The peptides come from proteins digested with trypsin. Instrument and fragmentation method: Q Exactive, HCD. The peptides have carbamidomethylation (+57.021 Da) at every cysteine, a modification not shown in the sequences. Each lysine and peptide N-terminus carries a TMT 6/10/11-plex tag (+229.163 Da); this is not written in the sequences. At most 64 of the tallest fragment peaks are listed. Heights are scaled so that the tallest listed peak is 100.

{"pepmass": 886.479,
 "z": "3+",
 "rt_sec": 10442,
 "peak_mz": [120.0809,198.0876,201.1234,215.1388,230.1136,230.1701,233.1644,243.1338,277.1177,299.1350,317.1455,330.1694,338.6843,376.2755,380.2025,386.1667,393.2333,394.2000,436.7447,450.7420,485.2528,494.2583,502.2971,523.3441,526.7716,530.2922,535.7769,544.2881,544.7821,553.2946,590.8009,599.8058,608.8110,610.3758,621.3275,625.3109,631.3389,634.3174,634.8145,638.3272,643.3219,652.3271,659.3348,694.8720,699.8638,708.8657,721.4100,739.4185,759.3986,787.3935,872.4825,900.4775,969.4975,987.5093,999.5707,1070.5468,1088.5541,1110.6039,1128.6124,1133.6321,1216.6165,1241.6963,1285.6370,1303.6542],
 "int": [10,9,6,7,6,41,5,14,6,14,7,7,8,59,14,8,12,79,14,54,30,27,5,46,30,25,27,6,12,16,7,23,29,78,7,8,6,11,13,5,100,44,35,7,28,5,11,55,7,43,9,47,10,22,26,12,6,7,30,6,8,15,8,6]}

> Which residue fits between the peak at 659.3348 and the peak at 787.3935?
The spacing of 128.0587 matches glutamine (Q), whose residue mass is 128.0586.

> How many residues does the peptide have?
Its length is 18 residues.

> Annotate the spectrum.
376.2755 (y1); 523.3441 (y2); 610.3758 (y3); 739.4185 (y4); 999.5707 (y6); 1128.6124 (y7); 1241.6963 (y8); 721.4100 (y10^2); 393.2333 (b1); 530.2922 (b2); 659.3348 (b3); 330.1694 (b3^2); 787.3935 (b4); 394.2000 (b4^2); 900.4775 (b5); 450.7420 (b5^2); 987.5093 (b6); 494.2583 (b6^2); 1088.5541 (b7); 544.7821 (b7^2); 1216.6165 (b8); 608.8110 (b8^2); 1303.6542 (b9); 652.3271 (b9^2); 708.8657 (b10^2); 1110.6039 (y7-H2O); 969.4975 (b6-H2O); 485.2528 (b6-H2O^2); 1070.5468 (b7-H2O); 535.7769 (b7-H2O^2); 599.8058 (b8-H2O^2); 1285.6370 (b9-H2O); 643.3219 (b9-H2O^2); 699.8638 (b10-H2O^2); 502.2971 (a2); 631.3389 (a3); 759.3986 (a4); 872.4825 (a5); 201.1234 (internal LS); 215.1388 (internal IE-CO); 230.1136 (internal TQ); 243.1338 (internal IE); 277.1177 (internal FE); 299.1350 (internal STQ-H2O); 317.1455 (internal STQ); 120.0809 (immonium F); 230.1701 (tag ion)

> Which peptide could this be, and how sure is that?
YHEQLSTQSLIELFESFK
Confidence: very high, 99%

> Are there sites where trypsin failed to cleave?
It has none.

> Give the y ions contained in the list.
y1, y2, y3, y4, y6, y7, y8 and y10.

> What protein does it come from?
Clathrin heavy chain 1 (CLTC, Q00610), residues 689 to 706.